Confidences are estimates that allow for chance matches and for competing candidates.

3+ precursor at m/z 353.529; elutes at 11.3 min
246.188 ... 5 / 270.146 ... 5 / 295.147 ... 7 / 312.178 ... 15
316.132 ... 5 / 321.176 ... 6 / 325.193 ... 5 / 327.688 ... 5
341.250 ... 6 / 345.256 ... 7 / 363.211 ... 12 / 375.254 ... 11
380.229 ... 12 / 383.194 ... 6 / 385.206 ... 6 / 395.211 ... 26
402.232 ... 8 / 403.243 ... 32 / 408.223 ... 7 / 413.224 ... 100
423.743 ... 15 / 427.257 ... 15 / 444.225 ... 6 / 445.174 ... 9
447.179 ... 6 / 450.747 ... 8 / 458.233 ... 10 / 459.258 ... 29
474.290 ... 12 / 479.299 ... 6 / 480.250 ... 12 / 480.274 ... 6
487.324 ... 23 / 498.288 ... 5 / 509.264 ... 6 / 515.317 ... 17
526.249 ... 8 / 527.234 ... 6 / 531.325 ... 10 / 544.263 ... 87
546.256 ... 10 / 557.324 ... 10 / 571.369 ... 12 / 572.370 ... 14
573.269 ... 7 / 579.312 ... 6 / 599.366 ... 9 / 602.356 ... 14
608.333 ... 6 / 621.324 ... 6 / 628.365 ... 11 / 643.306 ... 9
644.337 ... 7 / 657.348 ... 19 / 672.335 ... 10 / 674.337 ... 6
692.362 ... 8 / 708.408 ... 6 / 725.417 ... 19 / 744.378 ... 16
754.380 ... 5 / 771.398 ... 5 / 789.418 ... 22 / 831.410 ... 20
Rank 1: KVSSLMTHR (prob. 0.99)
Mods: none; Calculated mass: 1057.5702 Da; Intensity explained: 43%; Cleavages seen: 6 of 8; Order not fixed by the main ion series: K1-V2, H8-R9
Annotated peaks:
246.188 ... 5 <unknown> / 270.146 ... 5 <unknown> / 295.147 ... 7 <y_2-NH3> / 312.178 ... 15 <y_2>
316.132 ... 5 <unknown> / 321.176 ... 6 <unknown> / 325.193 ... 5 <unknown> / 327.688 ... 5 <unknown>
341.250 ... 6 <unknown> / 345.256 ... 7 <unknown> / 363.211 ... 12 <unknown> / 375.254 ... 11 <unknown>
380.229 ... 12 <unknown> / 383.194 ... 6 <unknown> / 385.206 ... 6 <b_4-NH3> / 395.211 ... 26 <y_3-H2O>
402.232 ... 8 <b_4> / 403.243 ... 32 <unknown> / 408.223 ... 7 <unknown> / 413.224 ... 100 <y_3>
423.743 ... 15 <unknown> / 427.257 ... 15 <unknown> / 444.225 ... 6 <unknown> / 445.174 ... 9 <unknown>
447.179 ... 6 <unknown> / 450.747 ... 8 <unknown> / 458.233 ... 10 <unknown> / 459.258 ... 29 <unknown>
474.290 ... 12 <unknown> / 479.299 ... 6 <unknown> / 480.250 ... 12 <unknown> / 480.274 ... 6 <unknown>
487.324 ... 23 <a_5> / 498.288 ... 5 <b_5-NH3> / 509.264 ... 6 <unknown> / 515.317 ... 17 <b_5>
526.249 ... 8 <y_4-H2O> / 527.234 ... 6 <y_4-NH3> / 531.325 ... 10 <unknown> / 544.263 ... 87 <y_4>
546.256 ... 10 <unknown> / 557.324 ... 10 <unknown> / 571.369 ... 12 <unknown> / 572.370 ... 14 <unknown>
573.269 ... 7 <unknown> / 579.312 ... 6 <unknown> / 599.366 ... 9 <unknown> / 602.356 ... 14 <unknown>
608.333 ... 6 <unknown> / 621.324 ... 6 <unknown> / 628.365 ... 11 <unknown> / 643.306 ... 9 <unknown>
644.337 ... 7 <unknown> / 657.348 ... 19 <y_5> / 672.335 ... 10 <unknown> / 674.337 ... 6 <unknown>
692.362 ... 8 <unknown> / 708.408 ... 6 <unknown> / 725.417 ... 19 <unknown> / 744.378 ... 16 <y_6>
754.380 ... 5 <unknown> / 771.398 ... 5 <unknown> / 789.418 ... 22 <unknown> / 831.410 ... 20 <y_7>

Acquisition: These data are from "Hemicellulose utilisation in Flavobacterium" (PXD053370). The sample was prepared from Flavobacterium sp. F52. Conditions of this sample: strain: DSM2064 (UW101); material: whole cells; medium: minimal A medium with glucose. Digestion of the proteins employed trypsin. For these measurements the instrument was Orbitrap Fusion.